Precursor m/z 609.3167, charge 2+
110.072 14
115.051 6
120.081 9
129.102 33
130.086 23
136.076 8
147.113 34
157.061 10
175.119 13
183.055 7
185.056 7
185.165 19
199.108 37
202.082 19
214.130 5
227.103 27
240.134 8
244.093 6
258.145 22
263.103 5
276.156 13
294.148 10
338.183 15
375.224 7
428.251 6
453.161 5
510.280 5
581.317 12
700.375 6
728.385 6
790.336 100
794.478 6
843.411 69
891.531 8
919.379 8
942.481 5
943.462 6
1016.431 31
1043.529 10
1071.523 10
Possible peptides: {"GRQPAAFDVEK": "99%"}
Modifications: none; Chemical formula: C53H84N16O17; Calculated monoisotopic mass: 1216.6200 Da; Explained intensity: 42%; Cleavages seen: 7 of 10; Order not shown by the fragments: G1-R2, Q3-A5
Peak labels:
147.113 → y1
276.156 → y2
375.224 → y3
214.130 → b2
510.280 → b5
581.317 → b6
728.385 → b7
843.411 → b8
942.481 → b9
1071.523 → b10
129.102 → y1-H2O
130.086 → y1-NH3
258.145 → y2-H2O
1043.529 → a10
240.134 → int. PAA
120.081 → F immonium

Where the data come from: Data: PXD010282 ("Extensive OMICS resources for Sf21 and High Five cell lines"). The study covers Spodoptera frugiperda and Trichoplusia ni. Experimental condition: strain: Sf21; material: cells; extract: tryptic peptides, high pH reversed-phase prefractionated; method: MaxQuant Andromeda peak list, HCD FTMS. The protease used was trypsin. Multiply charged fragments may be listed at their singly charged m/z, since the data were charge-deconvoluted.